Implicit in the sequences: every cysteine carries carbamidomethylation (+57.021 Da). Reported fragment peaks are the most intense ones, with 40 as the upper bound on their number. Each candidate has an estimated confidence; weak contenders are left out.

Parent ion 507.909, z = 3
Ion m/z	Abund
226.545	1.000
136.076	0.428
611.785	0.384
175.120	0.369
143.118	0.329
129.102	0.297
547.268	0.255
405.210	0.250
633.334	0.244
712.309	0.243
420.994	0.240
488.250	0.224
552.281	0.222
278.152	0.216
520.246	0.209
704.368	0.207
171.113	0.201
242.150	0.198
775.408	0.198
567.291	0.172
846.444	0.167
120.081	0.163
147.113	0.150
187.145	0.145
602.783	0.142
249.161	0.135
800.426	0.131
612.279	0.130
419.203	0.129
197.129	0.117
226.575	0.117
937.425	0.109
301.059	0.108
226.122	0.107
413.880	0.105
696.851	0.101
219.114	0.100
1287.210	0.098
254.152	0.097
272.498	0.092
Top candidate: EGLERPQCFTER (0.99)
Molecular formula: C63H100N20O22S
Calculated mass: 1520.7042 Da
Explained intensity: 29%
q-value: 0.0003
Neutral mass: 1520.705 Da
Order not fixed by the main ion series: G2-L3, P6-Q7, T10-E11
What each peak is: immonium F (120.081); y1 (175.120); y3 (405.210); y8^2 (547.268); y4 (552.281); b5-H2O (567.291); y9-H2O^2 (602.783); y9^2 (611.785); y11^2 (696.851); y5 (712.309); y7 (937.425)

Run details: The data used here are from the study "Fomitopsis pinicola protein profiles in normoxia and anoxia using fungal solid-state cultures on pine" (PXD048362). The sample was sourced from Fomitopsis pinicola. The proteins had been digested by trypsin. For these measurements the instrument was Orbitrap Exploris 480.